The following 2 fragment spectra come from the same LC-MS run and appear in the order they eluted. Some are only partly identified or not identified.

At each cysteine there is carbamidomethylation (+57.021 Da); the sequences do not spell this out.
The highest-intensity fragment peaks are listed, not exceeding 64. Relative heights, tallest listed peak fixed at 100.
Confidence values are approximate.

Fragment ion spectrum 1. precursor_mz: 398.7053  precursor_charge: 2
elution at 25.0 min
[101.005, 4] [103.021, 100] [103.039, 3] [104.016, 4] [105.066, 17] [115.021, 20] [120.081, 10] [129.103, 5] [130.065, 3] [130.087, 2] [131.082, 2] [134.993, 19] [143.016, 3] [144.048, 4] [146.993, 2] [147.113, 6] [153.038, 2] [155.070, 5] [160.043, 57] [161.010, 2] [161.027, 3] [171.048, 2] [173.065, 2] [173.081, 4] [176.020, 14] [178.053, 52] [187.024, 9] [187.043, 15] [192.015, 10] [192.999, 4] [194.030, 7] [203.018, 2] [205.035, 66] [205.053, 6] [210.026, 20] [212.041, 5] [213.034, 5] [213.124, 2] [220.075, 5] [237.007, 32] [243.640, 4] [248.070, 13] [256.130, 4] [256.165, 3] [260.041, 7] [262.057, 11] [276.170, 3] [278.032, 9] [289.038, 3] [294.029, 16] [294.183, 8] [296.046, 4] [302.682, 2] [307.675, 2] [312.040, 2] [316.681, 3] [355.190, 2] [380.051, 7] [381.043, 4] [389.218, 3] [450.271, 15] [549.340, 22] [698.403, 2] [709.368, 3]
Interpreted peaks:
ion	m/z
y5	549.34
y4	450.27
b2	248.07
F immonium	120.08
y2	294.18
y1	147.11
y1-H2O	129.10
a2	220.08
y6	709.37
y2-H2O	276.17
y6(2+)	355.19
y1-NH3	130.09
Top hit: SCVGVFK (80%)

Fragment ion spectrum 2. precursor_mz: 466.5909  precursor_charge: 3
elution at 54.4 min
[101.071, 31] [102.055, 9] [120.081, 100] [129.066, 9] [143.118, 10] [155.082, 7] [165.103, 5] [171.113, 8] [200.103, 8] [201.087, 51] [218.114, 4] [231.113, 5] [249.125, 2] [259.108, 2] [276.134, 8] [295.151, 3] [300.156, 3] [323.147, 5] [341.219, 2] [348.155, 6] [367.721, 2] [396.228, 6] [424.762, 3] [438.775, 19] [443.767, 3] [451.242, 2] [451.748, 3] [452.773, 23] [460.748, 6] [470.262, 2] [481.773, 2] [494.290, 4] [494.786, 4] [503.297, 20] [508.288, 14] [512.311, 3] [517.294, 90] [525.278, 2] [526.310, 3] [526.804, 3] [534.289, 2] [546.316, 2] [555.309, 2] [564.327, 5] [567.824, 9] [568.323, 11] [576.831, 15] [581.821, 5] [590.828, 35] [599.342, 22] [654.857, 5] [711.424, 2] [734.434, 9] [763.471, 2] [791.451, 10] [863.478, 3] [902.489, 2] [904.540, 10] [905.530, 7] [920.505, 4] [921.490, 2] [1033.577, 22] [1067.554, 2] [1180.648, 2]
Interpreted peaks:
ion	m/z
F immonium	120.08
b11(2+)	517.29
y2-NH3	201.09
b12(2+)	590.83
a2	101.07
b10(2+)	452.77
b11	1033.58
b11-H2O(2+)	508.29
b10	904.54
int. LG-CO	143.12
b9	791.45
b8	734.43
E immonium	102.06
b2	129.07
y2-H2O	200.10
int. LG	171.11
int. FQ	276.13
b9(2+)	396.23
y3-NH3	348.16
b6	564.33
b12-H2O(2+)	581.82
b13(2+)	654.86
b4	323.15
y2	218.11
int. GLE	300.16
a4	295.15
b10-H2O(2+)	443.77
b5	451.24
b12	1180.65
b6-H2O	546.32
int. LGLG	341.22
b8(2+)	367.72
Top hit: AGGHKLGLGLEFQA (99%)
Intensity explained: 74%
Protein: Non-selective voltage-gated ion channel VDAC1 (VDAC1, P21796)
Position in protein: 270-283

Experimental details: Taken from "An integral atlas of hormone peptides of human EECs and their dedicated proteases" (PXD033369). The biological material was derived from Homo sapiens. Conditions of this sample: genotype: PCSK1 and PCSK2 double knockout. Digestion of the proteins employed trypsin. Which instrument? Orbitrap Exploris 480.